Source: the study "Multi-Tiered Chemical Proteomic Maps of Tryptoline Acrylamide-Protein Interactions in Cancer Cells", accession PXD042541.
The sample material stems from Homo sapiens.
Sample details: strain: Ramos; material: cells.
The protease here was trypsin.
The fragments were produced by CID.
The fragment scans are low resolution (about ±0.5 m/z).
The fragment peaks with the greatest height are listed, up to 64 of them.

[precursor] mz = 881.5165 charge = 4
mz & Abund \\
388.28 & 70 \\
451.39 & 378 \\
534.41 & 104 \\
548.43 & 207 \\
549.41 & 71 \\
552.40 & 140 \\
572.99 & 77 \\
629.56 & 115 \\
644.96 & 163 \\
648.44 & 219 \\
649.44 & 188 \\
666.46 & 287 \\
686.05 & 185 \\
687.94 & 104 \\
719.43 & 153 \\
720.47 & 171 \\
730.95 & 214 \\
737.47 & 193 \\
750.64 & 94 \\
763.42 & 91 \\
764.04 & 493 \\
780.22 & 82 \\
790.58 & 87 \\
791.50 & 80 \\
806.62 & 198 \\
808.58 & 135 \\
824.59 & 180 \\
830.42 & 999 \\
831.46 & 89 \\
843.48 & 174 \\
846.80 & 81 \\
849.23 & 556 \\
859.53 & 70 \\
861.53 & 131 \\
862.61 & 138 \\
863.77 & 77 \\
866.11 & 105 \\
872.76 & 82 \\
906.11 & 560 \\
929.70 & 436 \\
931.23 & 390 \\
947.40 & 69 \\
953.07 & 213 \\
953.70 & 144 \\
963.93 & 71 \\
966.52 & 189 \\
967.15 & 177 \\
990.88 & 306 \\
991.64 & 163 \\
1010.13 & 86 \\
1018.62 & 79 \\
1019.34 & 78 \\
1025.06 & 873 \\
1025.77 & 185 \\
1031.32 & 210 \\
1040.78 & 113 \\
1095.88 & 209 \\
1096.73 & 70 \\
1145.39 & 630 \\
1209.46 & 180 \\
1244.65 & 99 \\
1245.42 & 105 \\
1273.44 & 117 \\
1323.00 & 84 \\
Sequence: (tmtpro)-AQELGLVELLEK(tmtpro)EEVQAGVAAANTK(tmtpro) (0.99)
Elemental formula: C137[13C]21H267N33[15N]6O49; Theoretical neutral mass: 3522.0126 Da; Mass error: +6.9 ppm; Backbone bonds with an ion: 14 of 24; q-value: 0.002; Protein match: Ras GTPase-activating-like protein IQGAP3 (IQGAP3, Q86VI3); Location: 346-370
Explained peaks: {"451.39": "y1", "534.41": "y2-H2O", "552.40": "y2", "572.99": "b8^2", "648.44": "y3-H2O", "666.46": "y3", "719.43": "y4-H2O", "720.47": "y4-NH3", "737.47": "y4", "790.58": "y5-H2O", "808.58": "y5", "861.53": "y6-H2O", "862.61": "y6-NH3", "863.77": "y6-NH3 13C", "966.52": "b12^2", "1018.62": "y8-NH3", "1031.32": "b13^2", "1095.88": "b14^2", "1145.39": "b15^2", "1209.46": "b16^2", "1244.65": "b17^2", "1273.44": "b18^2", "1323.00": "b19^2"}